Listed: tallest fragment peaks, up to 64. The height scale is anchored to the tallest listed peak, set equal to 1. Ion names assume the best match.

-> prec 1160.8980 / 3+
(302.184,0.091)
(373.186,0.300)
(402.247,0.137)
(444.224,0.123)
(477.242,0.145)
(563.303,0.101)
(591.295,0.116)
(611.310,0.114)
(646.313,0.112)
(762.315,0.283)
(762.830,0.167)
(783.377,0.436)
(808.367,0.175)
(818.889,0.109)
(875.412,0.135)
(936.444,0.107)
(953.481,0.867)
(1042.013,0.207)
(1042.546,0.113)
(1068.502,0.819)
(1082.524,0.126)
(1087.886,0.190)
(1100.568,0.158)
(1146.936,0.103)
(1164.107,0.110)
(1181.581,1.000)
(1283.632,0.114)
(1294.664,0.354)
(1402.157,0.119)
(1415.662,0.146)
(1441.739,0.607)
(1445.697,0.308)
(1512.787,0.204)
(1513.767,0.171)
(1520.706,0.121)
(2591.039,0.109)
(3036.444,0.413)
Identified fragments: y10 = 1181.581, y8 = 953.481, y9 = 1068.502, y12 = 1441.739, y6 = 783.377, y11 = 1294.664, y25++ = 1445.697, int PQF = 373.186, y13 = 1512.787, y8++ = 477.242, y3 = 402.247, b4 = 444.224, y24++ = 1402.157, b5 = 591.295, y22-NH3++ = 1283.632, y18++ = 1042.546, y5 = 646.313, y8-NH3 = 936.444
Top hit: FAPQFSGYQQQDSQ[Deamidated]ELLAFLLDGLHEDLNR (prob. 50%); alternatively FAPQFSGYQQ[Deamidated]QDSQELLAFLLDGLHEDLNR (prob. 10%); alternatively FAPQFSGYQQQ[Deamidated]DSQELLAFLLDGLHEDLNR (prob. 10%); alternatively FAPQFSGYQ[Deamidated]QQDSQELLAFLLDGLHEDLNR (prob. 10%)
These differ only in where the modification sits.

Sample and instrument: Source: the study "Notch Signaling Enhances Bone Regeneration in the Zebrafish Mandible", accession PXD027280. This one is from Danio rerio. Experimental condition: material: regenerating mandible tissue. Protein digestion was performed with trypsin. For these measurements the instrument was Q Exactive HF. Peaks come from MaxQuant's processed lists, in which most multiply charged fragments are given as 1+.